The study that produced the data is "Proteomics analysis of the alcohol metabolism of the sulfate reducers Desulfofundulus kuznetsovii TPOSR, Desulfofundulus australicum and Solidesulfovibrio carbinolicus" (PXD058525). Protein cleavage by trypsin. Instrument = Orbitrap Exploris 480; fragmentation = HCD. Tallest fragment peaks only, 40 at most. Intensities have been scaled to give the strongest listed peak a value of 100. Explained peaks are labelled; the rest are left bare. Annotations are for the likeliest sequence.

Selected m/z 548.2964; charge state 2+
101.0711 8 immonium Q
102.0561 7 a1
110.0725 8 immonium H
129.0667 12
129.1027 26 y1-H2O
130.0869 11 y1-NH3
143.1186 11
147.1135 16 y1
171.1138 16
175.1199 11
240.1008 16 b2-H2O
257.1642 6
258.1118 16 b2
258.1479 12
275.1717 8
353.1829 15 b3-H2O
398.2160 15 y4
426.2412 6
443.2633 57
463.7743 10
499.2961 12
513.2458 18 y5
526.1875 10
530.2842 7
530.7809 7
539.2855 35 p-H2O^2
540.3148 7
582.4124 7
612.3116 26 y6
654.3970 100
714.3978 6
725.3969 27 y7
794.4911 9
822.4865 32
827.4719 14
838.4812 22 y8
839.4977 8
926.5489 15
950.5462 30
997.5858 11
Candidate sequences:
#1 EQLLVDHGGK (prob. 0.99)
Modified residues: none
Formula: C47H78N14O16
Theoretical neutral mass: 1094.5720 Da
Neutral mass: 1094.578 Da
Order not fixed by the main ion series: E1-Q2, H7-G9
Likely also present: VAVLRDPAQK/2 at m/z 548.83, with 171.1138 (b2); 275.1717 (y2); 443.2633 (y4); 654.3970 (b6); 822.4865 (b8); 827.4719 (y7); 926.5489 (y8); 950.5462 (b9); 997.5858 (y9)